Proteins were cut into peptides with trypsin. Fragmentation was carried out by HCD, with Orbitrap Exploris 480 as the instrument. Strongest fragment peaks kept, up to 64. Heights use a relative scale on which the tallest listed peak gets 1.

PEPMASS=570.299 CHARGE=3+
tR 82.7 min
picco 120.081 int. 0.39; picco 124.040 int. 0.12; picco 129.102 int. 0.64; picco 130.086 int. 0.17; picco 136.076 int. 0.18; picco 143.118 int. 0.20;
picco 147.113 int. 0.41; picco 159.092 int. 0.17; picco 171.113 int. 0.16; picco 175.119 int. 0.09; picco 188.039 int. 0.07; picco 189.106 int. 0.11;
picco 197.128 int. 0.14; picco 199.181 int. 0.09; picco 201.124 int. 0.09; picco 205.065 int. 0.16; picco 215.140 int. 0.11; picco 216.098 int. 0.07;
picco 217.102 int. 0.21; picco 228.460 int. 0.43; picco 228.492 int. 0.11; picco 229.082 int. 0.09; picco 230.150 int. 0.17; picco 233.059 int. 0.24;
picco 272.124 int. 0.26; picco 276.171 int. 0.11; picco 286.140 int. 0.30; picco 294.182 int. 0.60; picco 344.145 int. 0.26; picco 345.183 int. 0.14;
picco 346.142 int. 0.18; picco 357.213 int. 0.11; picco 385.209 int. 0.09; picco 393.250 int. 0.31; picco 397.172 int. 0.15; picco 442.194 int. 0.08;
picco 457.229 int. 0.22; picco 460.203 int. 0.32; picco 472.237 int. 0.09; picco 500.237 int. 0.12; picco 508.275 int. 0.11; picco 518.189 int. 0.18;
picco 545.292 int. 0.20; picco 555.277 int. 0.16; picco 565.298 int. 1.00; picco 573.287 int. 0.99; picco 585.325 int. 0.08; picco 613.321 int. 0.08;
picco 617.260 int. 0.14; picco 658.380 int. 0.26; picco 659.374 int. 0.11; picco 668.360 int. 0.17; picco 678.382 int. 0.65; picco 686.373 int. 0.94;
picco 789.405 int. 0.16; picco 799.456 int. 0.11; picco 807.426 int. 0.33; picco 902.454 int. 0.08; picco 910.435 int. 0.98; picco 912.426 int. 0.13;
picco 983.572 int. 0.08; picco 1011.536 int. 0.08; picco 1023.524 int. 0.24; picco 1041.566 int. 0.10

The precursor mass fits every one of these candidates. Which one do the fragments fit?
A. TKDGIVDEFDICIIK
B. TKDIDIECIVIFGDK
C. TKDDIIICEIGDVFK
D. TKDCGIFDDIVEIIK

Answer: C
For the b and y ions, the match counts are 3 for A, 7 for B, 15 for C and 3 for D.

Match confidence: 99%
Explained peaks:
565.298: y5
573.287: b5
910.435: y8
686.373: b6
678.382: y6
129.102: y1-H2O
294.182: y2
147.113: y1
120.081: Imm-F
807.426: y7
460.203: b4
393.250: y3
286.140: int IGD
272.124: int GDV
344.145: int DDI
658.380: a6
1023.524: y9
233.059: int CE
457.229: int DDII
217.102: int IC
545.292: a5
143.118: int IG-CO
346.142: int ICE
668.360: b6-H2O
130.086: y1-NH3
230.150: b2
171.113: int IG
555.277: b5-H2O
205.065: int CE-CO
197.128: y3++
508.275: y4
189.106: int IC-CO
276.171: y2-H2O
799.456: b7
385.209: int IGDV
472.237: int KDDI
442.194: b4-H2O